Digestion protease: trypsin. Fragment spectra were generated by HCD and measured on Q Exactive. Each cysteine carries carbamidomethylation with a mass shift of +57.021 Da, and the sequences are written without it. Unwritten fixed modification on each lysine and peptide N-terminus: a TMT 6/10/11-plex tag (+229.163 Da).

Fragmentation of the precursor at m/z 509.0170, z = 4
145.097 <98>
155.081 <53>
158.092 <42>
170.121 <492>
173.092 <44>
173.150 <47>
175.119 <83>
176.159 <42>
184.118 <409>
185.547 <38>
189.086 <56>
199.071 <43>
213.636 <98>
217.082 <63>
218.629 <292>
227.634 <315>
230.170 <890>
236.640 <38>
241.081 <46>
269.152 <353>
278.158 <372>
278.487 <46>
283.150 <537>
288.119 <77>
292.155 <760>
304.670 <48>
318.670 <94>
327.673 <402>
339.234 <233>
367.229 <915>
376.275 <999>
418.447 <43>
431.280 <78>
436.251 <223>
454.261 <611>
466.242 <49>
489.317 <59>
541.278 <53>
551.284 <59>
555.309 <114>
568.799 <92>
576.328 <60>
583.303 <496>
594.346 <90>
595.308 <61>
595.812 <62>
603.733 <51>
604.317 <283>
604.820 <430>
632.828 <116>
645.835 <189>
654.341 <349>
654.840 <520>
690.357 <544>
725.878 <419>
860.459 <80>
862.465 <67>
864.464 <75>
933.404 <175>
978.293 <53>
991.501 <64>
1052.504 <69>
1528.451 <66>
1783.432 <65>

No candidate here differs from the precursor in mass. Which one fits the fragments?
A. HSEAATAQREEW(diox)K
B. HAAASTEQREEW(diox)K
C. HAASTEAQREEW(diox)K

A.

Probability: 90%
Peak assignments:
145.097  internal AT-CO
155.081  internal AT-H2O
173.092  internal AT
184.118  b1^2
189.086  internal SE-CO
199.071  internal SE-H2O
217.082  internal SE
218.629  b2-H2O^2
227.634  b2^2
230.170  tag ion
283.150  b3-H2O^2
288.119  internal SEA
292.155  b3^2
318.670  b4-H2O^2
327.673  b4^2
339.234  a1
367.229  b1
376.275  y1
436.251  b2-H2O
454.261  b2
555.309  a3
568.799  y6^2
583.303  b3
594.346  y2
595.308  y7-H2O^2
595.812  y7-H2O^2 M+1
604.317  y7^2
645.835  y8-H2O^2
654.341  b4
654.840  y8^2
690.357  y9^2
725.878  y10^2
991.501  y5-NH3